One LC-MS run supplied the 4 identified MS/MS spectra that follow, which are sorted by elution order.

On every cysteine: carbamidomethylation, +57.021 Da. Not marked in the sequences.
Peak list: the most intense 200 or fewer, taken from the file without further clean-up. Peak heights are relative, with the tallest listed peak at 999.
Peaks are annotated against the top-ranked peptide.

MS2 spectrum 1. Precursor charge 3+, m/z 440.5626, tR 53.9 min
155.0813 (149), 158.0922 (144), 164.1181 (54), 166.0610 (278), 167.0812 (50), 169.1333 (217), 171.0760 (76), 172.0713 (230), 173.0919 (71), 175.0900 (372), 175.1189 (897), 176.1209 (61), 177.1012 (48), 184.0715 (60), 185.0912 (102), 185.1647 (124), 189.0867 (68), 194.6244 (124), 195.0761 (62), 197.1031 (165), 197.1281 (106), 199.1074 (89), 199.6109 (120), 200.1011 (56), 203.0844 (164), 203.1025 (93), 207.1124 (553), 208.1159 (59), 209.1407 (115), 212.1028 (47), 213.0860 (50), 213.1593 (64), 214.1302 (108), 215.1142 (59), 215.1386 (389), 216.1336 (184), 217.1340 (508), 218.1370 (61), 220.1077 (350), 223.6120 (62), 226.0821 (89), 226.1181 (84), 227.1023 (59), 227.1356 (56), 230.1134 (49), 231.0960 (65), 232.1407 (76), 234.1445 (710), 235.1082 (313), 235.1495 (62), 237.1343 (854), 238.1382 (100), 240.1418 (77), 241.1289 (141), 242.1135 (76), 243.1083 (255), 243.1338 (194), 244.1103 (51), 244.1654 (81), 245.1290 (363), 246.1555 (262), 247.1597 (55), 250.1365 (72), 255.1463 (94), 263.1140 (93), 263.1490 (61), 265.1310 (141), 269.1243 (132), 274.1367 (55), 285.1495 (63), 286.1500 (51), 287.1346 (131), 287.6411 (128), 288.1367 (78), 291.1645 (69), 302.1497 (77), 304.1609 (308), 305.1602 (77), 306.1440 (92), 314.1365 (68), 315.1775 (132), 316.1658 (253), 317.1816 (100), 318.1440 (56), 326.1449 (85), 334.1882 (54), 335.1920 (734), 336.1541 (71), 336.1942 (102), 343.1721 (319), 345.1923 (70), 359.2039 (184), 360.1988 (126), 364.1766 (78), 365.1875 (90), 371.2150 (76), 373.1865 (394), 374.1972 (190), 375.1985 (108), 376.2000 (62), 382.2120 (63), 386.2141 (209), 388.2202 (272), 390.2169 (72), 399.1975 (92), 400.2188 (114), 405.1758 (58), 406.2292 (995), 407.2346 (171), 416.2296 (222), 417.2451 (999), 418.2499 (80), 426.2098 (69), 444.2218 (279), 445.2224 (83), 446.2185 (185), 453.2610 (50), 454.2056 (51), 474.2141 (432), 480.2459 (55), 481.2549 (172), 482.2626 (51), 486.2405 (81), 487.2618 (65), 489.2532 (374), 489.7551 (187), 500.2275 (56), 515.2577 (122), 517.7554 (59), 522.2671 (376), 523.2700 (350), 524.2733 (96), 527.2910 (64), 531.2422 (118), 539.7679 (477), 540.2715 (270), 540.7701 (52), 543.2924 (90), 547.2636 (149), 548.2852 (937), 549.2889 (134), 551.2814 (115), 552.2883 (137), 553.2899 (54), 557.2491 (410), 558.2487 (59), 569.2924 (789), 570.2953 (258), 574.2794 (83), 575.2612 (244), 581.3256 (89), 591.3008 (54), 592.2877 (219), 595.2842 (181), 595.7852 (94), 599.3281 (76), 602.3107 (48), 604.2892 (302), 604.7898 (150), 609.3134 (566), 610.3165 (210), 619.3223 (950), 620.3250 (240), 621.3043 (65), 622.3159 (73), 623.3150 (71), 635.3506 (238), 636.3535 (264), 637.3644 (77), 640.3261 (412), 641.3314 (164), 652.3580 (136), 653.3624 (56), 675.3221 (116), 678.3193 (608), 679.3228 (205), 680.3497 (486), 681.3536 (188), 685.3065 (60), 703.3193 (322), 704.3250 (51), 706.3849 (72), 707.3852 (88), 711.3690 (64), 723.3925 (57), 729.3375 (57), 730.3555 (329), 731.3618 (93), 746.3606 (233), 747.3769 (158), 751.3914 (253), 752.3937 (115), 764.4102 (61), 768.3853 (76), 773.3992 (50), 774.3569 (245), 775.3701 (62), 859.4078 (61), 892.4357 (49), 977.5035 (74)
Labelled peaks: 234.1445 -> y2; 335.1920 -> y3; 406.2292 -> y4; 569.2924 -> y5; 285.1495 -> y5^2; 640.3261 -> y6; 711.3690 -> y7; 768.3853 -> y8; 237.1343 -> b2; 334.1882 -> b3; 481.2549 -> b4; 241.1289 -> b4^2; 552.2883 -> b5; 609.3134 -> b6; 305.1602 -> b6^2; 680.3497 -> b7; 751.3914 -> b8; 216.1336 -> y2-H2O; 317.1816 -> y3-H2O; 388.2202 -> y4-H2O; 551.2814 -> y5-H2O; 622.3159 -> y6-H2O; 591.3008 -> b6-H2O; 209.1407 -> a2; 453.2610 -> a4; 652.3580 -> a7; 723.3925 -> a8; 200.1011 -> internal AGA; 306.1440 -> internal AAY; 316.1658 -> internal PFA; 318.1440 -> internal YAT-H2O; 336.1541 -> internal YAT; 373.1865 -> internal PFAG; 444.2218 -> internal PFAGA; 515.2577 -> internal PFAGAA; 235.1495 -> y2 M+1; 238.1382 -> b2 M+1; 336.1942 -> y3 M+1; 407.2346 -> y4 M+1; 445.2224 -> internal PFAGA M+1; 482.2626 -> b4 M+1; 553.2899 -> b5 M+1; 570.2953 -> y5 M+1; 610.3165 -> b6 M+1; 641.3314 -> y6 M+1; 653.3624 -> a7 M+1; 681.3536 -> b7 M+1; 752.3937 -> b8 M+1
Suggested sequence: VHPFAGAAYATSK 99%
Formula: C61H90N16O17
Share of listed intensity explained: 30%
Source protein: Oxidoreductase, short chain dehydrogenase/reductase family (SPO0527, Q5LW16)
Organism: Ruegeria pomeroyi
Stretches of unproven order: V1-H2, S12-K13
Likely also present: GREMTQAMLER (3+), giving 175.1189 -> y1; 214.1302 -> b2; 304.1609 -> y2; 343.1721 -> b3; 417.2451 -> y3; 474.2141 -> b4; 548.2852 -> y4; 575.2612 -> b5; 619.3223 -> y5; 703.3193 -> b6; 747.3769 -> y6; 774.3569 -> b7

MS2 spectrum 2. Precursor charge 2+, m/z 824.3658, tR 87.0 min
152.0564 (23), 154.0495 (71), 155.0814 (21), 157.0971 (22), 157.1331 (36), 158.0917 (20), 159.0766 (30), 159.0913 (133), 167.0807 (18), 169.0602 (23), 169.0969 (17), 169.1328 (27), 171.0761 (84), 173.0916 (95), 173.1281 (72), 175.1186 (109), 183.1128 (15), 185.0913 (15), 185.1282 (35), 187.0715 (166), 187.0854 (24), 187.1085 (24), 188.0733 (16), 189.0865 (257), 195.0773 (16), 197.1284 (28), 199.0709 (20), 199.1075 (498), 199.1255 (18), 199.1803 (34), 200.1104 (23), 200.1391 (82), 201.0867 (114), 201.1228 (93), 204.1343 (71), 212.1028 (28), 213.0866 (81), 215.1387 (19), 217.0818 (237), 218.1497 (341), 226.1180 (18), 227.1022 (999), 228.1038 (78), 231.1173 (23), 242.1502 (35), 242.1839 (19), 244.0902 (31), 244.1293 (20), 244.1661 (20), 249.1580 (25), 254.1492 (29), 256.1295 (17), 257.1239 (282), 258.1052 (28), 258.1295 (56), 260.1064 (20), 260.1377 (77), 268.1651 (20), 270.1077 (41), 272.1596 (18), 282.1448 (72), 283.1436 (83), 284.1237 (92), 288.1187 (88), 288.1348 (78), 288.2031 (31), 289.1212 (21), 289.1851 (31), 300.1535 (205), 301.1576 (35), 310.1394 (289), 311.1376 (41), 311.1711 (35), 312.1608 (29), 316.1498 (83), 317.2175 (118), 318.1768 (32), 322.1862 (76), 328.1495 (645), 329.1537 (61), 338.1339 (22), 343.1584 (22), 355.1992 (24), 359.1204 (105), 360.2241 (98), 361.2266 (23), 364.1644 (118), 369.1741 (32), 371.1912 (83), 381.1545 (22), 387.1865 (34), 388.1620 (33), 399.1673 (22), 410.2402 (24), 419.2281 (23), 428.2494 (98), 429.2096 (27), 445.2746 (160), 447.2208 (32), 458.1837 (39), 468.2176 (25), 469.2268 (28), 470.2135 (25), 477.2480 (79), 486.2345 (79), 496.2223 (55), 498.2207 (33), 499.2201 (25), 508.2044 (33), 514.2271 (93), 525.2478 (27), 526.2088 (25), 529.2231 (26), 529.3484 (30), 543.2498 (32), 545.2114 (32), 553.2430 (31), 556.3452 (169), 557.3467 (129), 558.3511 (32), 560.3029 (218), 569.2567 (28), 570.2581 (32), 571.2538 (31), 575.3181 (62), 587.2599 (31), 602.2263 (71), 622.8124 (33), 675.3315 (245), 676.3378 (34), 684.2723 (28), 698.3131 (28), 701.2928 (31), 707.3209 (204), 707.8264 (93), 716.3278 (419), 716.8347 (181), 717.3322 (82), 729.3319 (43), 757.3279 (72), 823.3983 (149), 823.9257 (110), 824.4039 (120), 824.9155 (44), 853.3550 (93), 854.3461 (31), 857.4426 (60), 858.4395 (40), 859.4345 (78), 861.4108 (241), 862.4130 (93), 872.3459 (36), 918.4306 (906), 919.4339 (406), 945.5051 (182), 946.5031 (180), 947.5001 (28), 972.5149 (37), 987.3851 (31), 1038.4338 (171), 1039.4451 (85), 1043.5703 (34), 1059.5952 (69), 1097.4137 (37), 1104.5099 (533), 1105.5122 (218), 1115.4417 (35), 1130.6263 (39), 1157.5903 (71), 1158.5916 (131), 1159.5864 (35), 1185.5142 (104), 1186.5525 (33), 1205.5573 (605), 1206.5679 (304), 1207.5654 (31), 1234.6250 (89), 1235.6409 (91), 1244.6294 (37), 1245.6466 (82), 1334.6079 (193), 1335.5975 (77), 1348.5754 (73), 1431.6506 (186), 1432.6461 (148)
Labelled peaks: 218.1497 -> y2; 317.2175 -> y3; 445.2746 -> y4; 560.3029 -> y5; 675.3315 -> y6; 861.4108 -> y7; 918.4306 -> y8; 1104.5099 -> y9; 1205.5573 -> y10; 1334.6079 -> y11; 1431.6506 -> y12; 716.3278 -> y12^2; 217.0818 -> b2; 200.1391 -> y2-H2O; 201.1228 -> y2-NH3; 428.2494 -> y4-NH3; 707.3209 -> y12-H2O^2; 199.0709 -> b2-H2O; 526.2088 -> b5-H2O; 189.0865 -> a2; 310.1394 -> internal PET-H2O; 328.1495 -> internal PET; 343.1584 -> internal DQV; 359.1204 -> internal DDQ; 514.2271 -> internal PETW; 545.2114 -> internal WGWD; 571.2538 -> internal PETWG; 757.3279 -> internal PETWGW; 159.0913 -> imm. W; 329.1537 -> internal PET M+1; 676.3378 -> y6 M+1; 707.8264 -> y12-H2O^2 M+1; 716.8347 -> y12^2 M+1; 717.3322 -> y12^2 M+2; 862.4130 -> y7 M+1; 919.4339 -> y8 M+1; 1105.5122 -> y9 M+1; 1206.5679 -> y10 M+1; 1207.5654 -> y10 M+2; 1432.6461 -> y12 M+1
Suggested sequence: SEPETWGWDDQVAK 99%
Formula: C73H102N18O26
Share of listed intensity explained: 47%
Source protein: EVE domain-containing protein (SPO3857, Q5LLR4)
Organism: Ruegeria pomeroyi
Stretches of unproven order: S1-E2, A13-K14
Likely also present: EGIYFGQCSELCGK (2+), giving 187.0715 -> b2; 204.1343 -> y2; 300.1535 -> b3; 364.1644 -> y3; 477.2480 -> y4; 853.3550 -> y7; 1038.4338 -> y9

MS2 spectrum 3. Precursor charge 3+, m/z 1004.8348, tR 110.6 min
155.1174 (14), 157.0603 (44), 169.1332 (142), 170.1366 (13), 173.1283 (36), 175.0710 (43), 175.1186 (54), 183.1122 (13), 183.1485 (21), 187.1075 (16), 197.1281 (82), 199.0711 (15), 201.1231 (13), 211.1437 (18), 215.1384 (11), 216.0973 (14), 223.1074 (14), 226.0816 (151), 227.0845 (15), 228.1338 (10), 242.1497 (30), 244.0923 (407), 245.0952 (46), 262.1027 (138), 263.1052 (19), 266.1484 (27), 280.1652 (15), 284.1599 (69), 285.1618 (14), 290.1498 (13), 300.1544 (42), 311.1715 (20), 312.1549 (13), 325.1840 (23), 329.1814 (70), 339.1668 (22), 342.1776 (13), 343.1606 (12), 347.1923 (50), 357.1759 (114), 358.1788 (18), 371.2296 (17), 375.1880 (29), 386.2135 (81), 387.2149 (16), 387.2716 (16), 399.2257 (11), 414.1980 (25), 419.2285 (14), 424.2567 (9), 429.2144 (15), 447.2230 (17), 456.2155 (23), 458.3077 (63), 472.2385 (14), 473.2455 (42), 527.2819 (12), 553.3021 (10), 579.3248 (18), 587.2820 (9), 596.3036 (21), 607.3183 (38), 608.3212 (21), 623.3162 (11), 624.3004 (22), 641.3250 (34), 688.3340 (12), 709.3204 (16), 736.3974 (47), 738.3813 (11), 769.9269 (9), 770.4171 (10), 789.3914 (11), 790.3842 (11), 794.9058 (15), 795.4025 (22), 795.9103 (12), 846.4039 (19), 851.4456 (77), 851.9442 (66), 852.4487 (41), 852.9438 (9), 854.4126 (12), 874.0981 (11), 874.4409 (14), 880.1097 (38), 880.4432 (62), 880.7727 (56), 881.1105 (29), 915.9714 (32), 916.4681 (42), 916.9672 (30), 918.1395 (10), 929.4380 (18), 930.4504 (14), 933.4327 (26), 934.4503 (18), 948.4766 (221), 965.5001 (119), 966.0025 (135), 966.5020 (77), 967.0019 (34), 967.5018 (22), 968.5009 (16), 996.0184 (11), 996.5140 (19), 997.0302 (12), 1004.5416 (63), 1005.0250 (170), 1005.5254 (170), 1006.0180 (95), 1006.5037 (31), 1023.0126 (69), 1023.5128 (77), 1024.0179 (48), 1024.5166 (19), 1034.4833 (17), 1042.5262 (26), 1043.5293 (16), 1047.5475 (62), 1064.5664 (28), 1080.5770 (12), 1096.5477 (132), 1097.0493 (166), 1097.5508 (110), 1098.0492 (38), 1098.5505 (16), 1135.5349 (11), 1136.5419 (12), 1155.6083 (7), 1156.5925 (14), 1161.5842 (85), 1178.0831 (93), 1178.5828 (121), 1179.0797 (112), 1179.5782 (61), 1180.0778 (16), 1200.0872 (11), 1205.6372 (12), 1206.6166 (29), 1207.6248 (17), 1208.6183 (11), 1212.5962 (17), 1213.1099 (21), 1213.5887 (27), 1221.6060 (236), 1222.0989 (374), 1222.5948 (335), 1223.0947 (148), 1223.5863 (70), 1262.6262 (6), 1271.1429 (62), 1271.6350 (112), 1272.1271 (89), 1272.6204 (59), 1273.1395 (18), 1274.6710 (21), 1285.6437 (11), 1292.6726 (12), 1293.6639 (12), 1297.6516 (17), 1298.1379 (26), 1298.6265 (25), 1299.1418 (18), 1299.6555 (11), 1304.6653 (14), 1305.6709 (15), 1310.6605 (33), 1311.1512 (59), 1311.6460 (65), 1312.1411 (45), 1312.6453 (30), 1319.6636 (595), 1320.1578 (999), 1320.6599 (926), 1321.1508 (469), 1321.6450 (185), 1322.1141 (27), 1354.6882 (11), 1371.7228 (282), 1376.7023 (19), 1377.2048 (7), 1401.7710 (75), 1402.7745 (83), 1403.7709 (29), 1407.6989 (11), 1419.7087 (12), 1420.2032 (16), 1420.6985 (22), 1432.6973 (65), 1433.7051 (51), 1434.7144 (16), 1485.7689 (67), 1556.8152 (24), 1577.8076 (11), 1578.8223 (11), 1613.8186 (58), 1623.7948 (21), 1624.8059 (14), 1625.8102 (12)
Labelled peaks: 175.1186 -> y1; 473.2455 -> y4; 587.2820 -> y5; 688.3340 -> y6; 846.4039 -> y8; 933.4327 -> y9; 1034.4833 -> y10; 1135.5349 -> y11; 1432.6973 -> y14; 794.9058 -> y15^2; 851.4456 -> y16^2; 915.9714 -> y17^2; 965.5001 -> y18^2; 1023.0126 -> y19^2; 1096.5477 -> y20^2; 1178.0831 -> y21^2; 1221.6060 -> y22^2; 1319.6636 -> y24^2; 175.0710 -> b2; 262.1027 -> b3; 375.1880 -> b4; 472.2385 -> b5; 456.2155 -> y4-NH3; 1212.5962 -> y22-H2O^2; 1262.6262 -> y23-NH3^2; 1311.1512 -> y24-NH3^2; 157.0603 -> b2-H2O; 244.0923 -> b3-H2O; 357.1759 -> b4-H2O; 553.3021 -> b6-H2O; 347.1923 -> a4; 169.1332 -> internal PV-CO; 173.1283 -> internal SL-CO; 183.1122 -> internal SL-H2O; 183.1485 -> internal LP-CO; 187.1075 -> internal VS; 197.1281 -> internal PV; 201.1231 -> internal SL; 211.1437 -> internal LP; 216.0973 -> internal TN; 266.1484 -> internal PVS-H2O; 284.1599 -> internal PVS; 399.2257 -> internal PIST; 414.1980 -> internal TTNP; 447.2230 -> internal PVSY; 709.3204 -> internal PVSYFD; 170.1366 -> internal PV-CO M+1; 245.0952 -> b3-H2O M+1; 263.1052 -> b3 M+1; 285.1618 -> internal PVS M+1; 358.1788 -> b4-H2O M+1; 795.4025 -> y15^2 M+1; 795.9103 -> y15^2 M+2; 851.9442 -> y16^2 M+1; 852.4487 -> y16^2 M+2; 852.9438 -> y16^2 M+3; 916.4681 -> y17^2 M+1; 916.9672 -> y17^2 M+2; 966.0025 -> y18^2 M+1; 966.5020 -> y18^2 M+2; 967.0019 -> y18^2 M+3; 1023.5128 -> y19^2 M+1; 1024.0179 -> y19^2 M+2; 1024.5166 -> y19^2 M+3; 1097.0493 -> y20^2 M+1; 1097.5508 -> y20^2 M+2; 1098.0492 -> y20^2 M+3; 1136.5419 -> y11 M+1; 1178.5828 -> y21^2 M+1; 1179.0797 -> y21^2 M+2; 1179.5782 -> y21^2 M+3; 1222.0989 -> y22^2 M+1; 1222.5948 -> y22^2 M+2; 1223.0947 -> y22^2 M+3; 1311.6460 -> y24-NH3^2 M+1; 1312.1411 -> y24-NH3^2 M+2; 1312.6453 -> y24-NH3^2 M+3; 1320.1578 -> y24^2 M+1; 1320.6599 -> y24^2 M+2; 1321.1508 -> y24^2 M+3; 1433.7051 -> y14 M+1; 1434.7144 -> y14 M+2
Suggested sequence: SSSLPVSYFDVELRPISTTSGTTNPSNR 98%
Formula: C129H206N36O47
Share of listed intensity explained: 66%
Source protein: Lipoprotein (SPO0504, Q5LW39)
Organism: Ruegeria pomeroyi
Stretches of unproven order: P15-S17, G21-T22, P25-N27

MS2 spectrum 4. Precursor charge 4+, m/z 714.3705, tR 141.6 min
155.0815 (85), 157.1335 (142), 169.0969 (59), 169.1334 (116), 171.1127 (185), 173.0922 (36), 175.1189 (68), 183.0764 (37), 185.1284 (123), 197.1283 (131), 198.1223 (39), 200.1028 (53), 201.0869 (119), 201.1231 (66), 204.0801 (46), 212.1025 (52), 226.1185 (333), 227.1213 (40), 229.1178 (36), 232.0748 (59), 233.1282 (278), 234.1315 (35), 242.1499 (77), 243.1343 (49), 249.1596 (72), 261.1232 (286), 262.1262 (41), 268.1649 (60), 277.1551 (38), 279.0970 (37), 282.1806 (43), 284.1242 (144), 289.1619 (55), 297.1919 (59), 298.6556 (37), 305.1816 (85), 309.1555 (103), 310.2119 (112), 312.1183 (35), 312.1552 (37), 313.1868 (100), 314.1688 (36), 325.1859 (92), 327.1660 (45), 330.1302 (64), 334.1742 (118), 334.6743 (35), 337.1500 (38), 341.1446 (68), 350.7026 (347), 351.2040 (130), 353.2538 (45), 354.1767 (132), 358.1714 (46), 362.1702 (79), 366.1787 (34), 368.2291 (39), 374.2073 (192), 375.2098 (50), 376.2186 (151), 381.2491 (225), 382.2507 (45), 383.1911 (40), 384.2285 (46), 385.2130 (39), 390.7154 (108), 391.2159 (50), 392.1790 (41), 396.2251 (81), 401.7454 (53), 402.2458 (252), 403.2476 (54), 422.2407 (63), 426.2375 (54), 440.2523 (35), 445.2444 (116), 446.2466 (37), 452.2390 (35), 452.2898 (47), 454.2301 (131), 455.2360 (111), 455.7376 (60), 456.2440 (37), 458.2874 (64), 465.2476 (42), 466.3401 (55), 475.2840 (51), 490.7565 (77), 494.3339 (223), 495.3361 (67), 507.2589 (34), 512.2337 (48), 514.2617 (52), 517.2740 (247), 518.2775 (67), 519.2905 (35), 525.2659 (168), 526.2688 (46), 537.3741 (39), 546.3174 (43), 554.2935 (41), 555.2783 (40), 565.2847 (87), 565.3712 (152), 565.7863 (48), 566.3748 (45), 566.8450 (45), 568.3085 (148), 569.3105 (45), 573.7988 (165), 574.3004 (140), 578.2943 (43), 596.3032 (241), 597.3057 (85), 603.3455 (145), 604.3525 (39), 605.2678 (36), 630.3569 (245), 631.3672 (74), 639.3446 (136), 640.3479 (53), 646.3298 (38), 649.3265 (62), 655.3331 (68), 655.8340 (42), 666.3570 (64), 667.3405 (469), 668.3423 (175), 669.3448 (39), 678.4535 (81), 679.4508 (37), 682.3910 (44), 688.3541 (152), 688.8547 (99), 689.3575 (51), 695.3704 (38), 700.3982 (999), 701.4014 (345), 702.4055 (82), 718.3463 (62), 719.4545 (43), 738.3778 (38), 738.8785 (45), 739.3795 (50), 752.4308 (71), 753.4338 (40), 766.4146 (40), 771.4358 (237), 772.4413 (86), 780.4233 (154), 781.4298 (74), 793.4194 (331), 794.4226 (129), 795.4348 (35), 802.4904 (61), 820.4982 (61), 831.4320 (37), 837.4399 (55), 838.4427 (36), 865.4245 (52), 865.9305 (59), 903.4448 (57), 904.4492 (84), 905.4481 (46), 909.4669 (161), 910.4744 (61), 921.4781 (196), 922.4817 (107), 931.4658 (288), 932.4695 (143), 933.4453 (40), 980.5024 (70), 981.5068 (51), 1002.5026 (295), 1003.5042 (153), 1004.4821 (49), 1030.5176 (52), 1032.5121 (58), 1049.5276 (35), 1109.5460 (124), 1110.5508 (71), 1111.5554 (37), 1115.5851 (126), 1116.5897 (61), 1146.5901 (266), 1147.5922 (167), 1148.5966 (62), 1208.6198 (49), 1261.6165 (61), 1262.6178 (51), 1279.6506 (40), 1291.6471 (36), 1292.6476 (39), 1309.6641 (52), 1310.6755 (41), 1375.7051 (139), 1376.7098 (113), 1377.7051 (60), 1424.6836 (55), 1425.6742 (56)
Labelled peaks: 305.1816 -> y3; 376.2186 -> y4; 475.2840 -> y5; 603.3455 -> y7; 700.3982 -> y8; 350.7026 -> y8^2; 771.4358 -> y9; 931.4658 -> y10; 1002.5026 -> y11; 1115.5851 -> y12; 1375.7051 -> y14; 688.3541 -> y14^2; 738.8785 -> y15^2; 171.1127 -> b2; 268.1649 -> b3; 454.2301 -> b5; 695.3704 -> b8; 766.4146 -> b9; 837.4399 -> b10; 1279.6506 -> b14; 201.1231 -> y2-NH3; 682.3910 -> y8-H2O; 1261.6165 -> y13-NH3; 426.2375 -> a5; 226.1185 -> internal APG; 242.1499 -> internal GLA; 284.1242 -> internal PAD; 312.1183 -> internal EAE-H2O; 313.1868 -> internal GLAA; 314.1688 -> internal AIE; 325.1859 -> internal PGAV; 330.1302 -> internal EAE; 341.1446 -> internal PADG; 362.1702 -> internal TPY; 374.2073 -> internal PYL; 383.1911 -> internal VPAD; 396.2251 -> internal PGAVA; 445.2444 -> internal PYLA; 525.2659 -> internal PADGLA; 227.1213 -> internal APG M+1; 351.2040 -> y8^2 M+1; 375.2098 -> internal PYL M+1; 446.2466 -> internal PYLA M+1; 526.2688 -> internal PADGLA M+1; 604.3525 -> y7 M+1; 688.8547 -> y14^2 M+1; 689.3575 -> y14^2 M+2; 701.4014 -> y8 M+1; 702.4055 -> y8 M+2; 739.3795 -> y15^2 M+1; 772.4413 -> y9 M+1; 838.4427 -> b10 M+1; 932.4695 -> y10 M+1; 1003.5042 -> y11 M+1; 1116.5897 -> y12 M+1; 1262.6178 -> y13-NH3 M+1; 1376.7098 -> y14 M+1; 1377.7051 -> y14 M+2
Suggested sequence: AVPADGLAAAIEAEVTPYLACAPGAVASAK 90%
Formula: C126H204N32O41S
Share of listed intensity explained: 38%
Source protein: Enoyl-CoA hydratase/isomerase family protein (SPO2787, Q5LPR2)
Organism: Ruegeria pomeroyi
Stretches of unproven order: A1-V2, A4-D5, G6-A8, I11-E14, P17-Y18, G24-A25, S28-K30
Likely also present: LAPVLALPGATLQAIYDPQQYIDLNR (4+), giving 175.1189 -> y1; 185.1284 -> b2; 282.1806 -> b3; 289.1619 -> y2; 381.2491 -> b4; 402.2458 -> y3; 494.3339 -> b5; 517.2740 -> y4; 565.3712 -> b6; 630.3569 -> y5; 678.4535 -> b7; 793.4194 -> y6; 921.4781 -> y7; 1146.5901 -> y9; 1424.6836 -> y11

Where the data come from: Species listed for the study: Alteromonas macleodii and Ruegeria pomeroyi DSS-3. The sample: strain: DSS-3; material: cells; medium: acetate. The proteins had been digested by trypsin. The data come from Orbitrap Fusion.